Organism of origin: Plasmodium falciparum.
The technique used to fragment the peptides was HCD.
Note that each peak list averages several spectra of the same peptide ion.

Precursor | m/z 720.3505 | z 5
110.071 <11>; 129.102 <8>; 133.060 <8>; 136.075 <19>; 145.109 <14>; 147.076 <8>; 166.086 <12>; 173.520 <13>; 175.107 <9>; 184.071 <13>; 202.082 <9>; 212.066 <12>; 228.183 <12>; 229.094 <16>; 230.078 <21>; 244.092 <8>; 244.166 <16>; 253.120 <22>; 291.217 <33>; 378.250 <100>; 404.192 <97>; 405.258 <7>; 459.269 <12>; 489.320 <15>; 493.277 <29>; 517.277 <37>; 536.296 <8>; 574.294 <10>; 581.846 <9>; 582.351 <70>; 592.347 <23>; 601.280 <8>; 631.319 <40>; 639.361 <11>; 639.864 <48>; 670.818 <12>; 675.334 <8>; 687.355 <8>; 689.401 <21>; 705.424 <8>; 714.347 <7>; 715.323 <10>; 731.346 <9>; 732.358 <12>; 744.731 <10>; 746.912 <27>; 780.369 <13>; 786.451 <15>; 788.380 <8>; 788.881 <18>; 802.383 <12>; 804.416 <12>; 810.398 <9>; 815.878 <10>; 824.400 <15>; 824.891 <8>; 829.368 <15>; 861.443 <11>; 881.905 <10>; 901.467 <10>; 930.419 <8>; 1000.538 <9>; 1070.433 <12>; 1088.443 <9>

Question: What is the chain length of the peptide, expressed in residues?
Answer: It contains 28 residues.

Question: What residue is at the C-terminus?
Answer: The residue is lysine (K).

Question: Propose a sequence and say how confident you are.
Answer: (+144.10)-SGDINTNDDK(+144.10)NNADNNDDVDGEK(+144.10)IVDSK(+144.10), confident, 99%

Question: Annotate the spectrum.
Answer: 145.109 [whole tag]; 202.082 [int. ND-CO]; 229.094 [int. NN]; 230.078 [int. ND]; 291.217 [y1]; 378.250 [y2]; 404.192 [b3]; 459.269 [int. GEK(+144.10)]; 489.320 [y6^2+]; 493.277 [y3]; 517.277 [b4]; 574.294 [int. DGEK(+144.10)]; 582.351 [y8^2+]; 592.347 [y4]; 631.319 [b5]; 639.864 [y9^2+]; 689.401 [y10^2+]; 705.424 [y5]; 746.912 [y11^2+]; 780.369 [b12-NH3^2+]; 788.881 [b12^2+]; 815.878 [b13-NH3^2+]; 824.400 [b13^2+]; 824.891 [b13^2+ isotope]; 861.443 [y13^2+]; 881.905 [b14^2+]; 930.419 [b15-NH3^2+]

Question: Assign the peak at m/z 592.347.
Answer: The peak at m/z 592.347 belongs to y4, i.e. the last 4 residues (VDSK), charge 1+.

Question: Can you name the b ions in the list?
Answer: b3, b4, b5, b12, b13 and b14.